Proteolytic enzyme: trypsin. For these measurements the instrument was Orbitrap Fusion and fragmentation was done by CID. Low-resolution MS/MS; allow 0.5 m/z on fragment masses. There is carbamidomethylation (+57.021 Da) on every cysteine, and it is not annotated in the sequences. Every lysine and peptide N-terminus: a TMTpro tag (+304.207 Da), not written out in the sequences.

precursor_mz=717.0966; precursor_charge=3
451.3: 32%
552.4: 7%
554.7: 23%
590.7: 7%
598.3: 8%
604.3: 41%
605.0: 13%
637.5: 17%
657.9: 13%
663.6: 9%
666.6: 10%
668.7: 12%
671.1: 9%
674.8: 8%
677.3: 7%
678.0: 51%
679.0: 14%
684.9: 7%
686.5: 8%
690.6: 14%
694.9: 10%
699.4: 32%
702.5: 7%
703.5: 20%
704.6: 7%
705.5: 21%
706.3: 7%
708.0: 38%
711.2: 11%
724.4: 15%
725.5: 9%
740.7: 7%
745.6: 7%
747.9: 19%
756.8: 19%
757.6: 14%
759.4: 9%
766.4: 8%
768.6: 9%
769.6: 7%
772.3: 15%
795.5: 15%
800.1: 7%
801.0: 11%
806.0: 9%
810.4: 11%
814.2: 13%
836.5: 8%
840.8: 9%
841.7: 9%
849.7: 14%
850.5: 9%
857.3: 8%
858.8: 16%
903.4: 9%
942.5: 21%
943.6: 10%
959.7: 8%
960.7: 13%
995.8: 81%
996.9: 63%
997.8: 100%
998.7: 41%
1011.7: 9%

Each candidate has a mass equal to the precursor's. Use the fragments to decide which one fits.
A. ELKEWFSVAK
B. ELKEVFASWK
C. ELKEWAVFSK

Result: B, ELKEVFASWK. Number of matched b and y ions: 6 for A, 11 for B and 6 for C.

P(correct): 99%
Annotation: 451.3: y1, 604.3: b5^2, 637.5: y2, 678.0: b6^2, 711.2: parent-H2O^3, 724.4: y3, 725.5: y3+i, 795.5: y4, 942.5: y5, 943.6: y5+i